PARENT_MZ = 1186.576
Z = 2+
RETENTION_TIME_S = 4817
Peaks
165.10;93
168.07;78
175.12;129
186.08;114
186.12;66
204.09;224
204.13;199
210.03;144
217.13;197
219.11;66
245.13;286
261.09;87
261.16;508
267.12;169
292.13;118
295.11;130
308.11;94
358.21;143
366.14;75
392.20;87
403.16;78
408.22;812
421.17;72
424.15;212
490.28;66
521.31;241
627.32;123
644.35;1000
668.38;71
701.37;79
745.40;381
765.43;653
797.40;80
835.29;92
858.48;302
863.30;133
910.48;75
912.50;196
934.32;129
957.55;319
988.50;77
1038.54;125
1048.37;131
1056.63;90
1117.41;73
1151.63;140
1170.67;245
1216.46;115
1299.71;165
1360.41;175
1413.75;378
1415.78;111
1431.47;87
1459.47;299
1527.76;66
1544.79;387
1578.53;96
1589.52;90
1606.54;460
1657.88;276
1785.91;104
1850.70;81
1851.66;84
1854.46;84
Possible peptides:
* YMEYQLMNENVVLTPGPAFR	99%
PTMs: none
Backbone bonds with an ion: 15 of 19
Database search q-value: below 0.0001
Measured neutral mass: 2371.137 Da
Labelled peaks: 175.12 = y1 | 267.12 = a2 | 295.11 = b2 | 403.16 = EYQ-H2O internal | 421.17 = EYQ internal | 424.15 = b3 | 490.28 = y4 | 627.32 = y6-NH3 | 644.35 = y6 | 745.40 = y7 | 858.48 = y8 | 957.55 = y9 | 1056.63 = y10 | 1170.67 = y11 | 1299.71 = y12 | 1413.75 = y13 | 1527.76 = y14-NH3 | 1544.79 = y14 | 1657.88 = y15 | 1785.91 = y16

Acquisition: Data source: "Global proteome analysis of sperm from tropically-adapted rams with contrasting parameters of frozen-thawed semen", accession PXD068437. Origin (species): Ovis aries. Recorded for this sample: strain: hair sheep. Digestion enzyme: trypsin. Analysis was carried out on Q Exactive Plus.